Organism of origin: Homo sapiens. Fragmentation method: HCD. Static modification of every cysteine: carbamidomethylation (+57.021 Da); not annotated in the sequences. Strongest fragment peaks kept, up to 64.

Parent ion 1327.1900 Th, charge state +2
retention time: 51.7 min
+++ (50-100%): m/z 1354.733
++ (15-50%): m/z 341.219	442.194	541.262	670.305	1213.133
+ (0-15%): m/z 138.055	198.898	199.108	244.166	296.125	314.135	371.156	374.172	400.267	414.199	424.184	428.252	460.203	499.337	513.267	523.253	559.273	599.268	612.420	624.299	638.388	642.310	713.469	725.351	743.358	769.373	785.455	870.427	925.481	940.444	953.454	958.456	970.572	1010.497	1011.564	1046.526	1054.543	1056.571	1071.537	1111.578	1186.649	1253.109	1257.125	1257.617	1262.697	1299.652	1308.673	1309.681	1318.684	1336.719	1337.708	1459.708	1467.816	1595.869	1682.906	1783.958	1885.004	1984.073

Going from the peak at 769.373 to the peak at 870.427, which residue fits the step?
gap=101.054; residue=threonine (T); residue mass=101.048

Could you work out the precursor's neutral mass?
Mass (neutral) 2652.365 Da, computed as (m/z − 1.00728) × 2.

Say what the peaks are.
244.166 is y2; 400.267 is y3; 499.337 is y4; 612.420 is y5; 713.469 is y6; 970.572 is y8; 1186.649 is y10; 1354.733 is y12; 1467.816 is y13; 1595.869 is y14; 1682.906 is y15; 1783.958 is y16; 1885.004 is y17; 1984.073 is y18; 1056.571 is y20 2+; 1213.133 is y23 2+; 599.268 is b6; 670.305 is b7; 769.373 is b8; 870.427 is b9; 1299.652 is b13; 1336.719 is y12-H2O; 1337.708 is y12-NH3; 953.454 is b10-H2O; 642.310 is a7; 1318.684 is p-NH3 2+; 199.108 is int PT; 296.125 is int PTD-H2O; 314.135 is int PTD; 371.156 is int PTDG; 442.194 is int PTDGA; 541.262 is int PTDGAV

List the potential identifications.
(+42.01)-SVPTDGAVTTSQIPASEQETLVRPK
Certainty: 99%

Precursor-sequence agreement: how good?
Expected m/z 1327.1876; deviation +1.8 ppm.

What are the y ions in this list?
y2, y3, y4, y5, y6, y8, y10, y12, y13, y14, y15, y16, y17, y18, y20 and y23.

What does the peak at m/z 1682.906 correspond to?
That's y15 at m/z 1682.906, in other words the last 15 residues (SQIPASEQETLVRPK), charge 1+.